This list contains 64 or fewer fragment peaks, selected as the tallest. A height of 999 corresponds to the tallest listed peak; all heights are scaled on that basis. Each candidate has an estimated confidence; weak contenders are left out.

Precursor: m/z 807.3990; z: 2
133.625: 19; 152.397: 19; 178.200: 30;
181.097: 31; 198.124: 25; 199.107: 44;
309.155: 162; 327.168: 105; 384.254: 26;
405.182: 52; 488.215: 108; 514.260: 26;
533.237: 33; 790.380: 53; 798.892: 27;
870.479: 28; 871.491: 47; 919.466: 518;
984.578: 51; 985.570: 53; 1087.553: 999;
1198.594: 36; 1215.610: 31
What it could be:
#1 AEPTQPAPPFSTQSR, weak
Peak identities: 919.466 = y8+, 1087.553 = y10+, 1215.610 = y11+, 1198.594 = y11-NH3+, 798.892 = prec-NH3++, 181.097 = int PT-H2O, 199.107 = int PT, 309.155 = int PTQ-H2O, 327.168 = int PTQ

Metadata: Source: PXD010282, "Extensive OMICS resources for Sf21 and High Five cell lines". The study covers Spodoptera frugiperda and Trichoplusia ni. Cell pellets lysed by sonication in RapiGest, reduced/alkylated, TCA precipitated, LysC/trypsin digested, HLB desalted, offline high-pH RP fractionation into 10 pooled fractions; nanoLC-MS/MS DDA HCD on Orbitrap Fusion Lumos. Recorded for this sample: strain: High Five; material: cells; extract: tryptic peptides, high pH reversed-phase prefractionated; method: MaxQuant Andromeda peak list, HCD FTMS. enzyme=trypsin. Peaks come from MaxQuant's processed lists, in which most multiply charged fragments are given as 1+.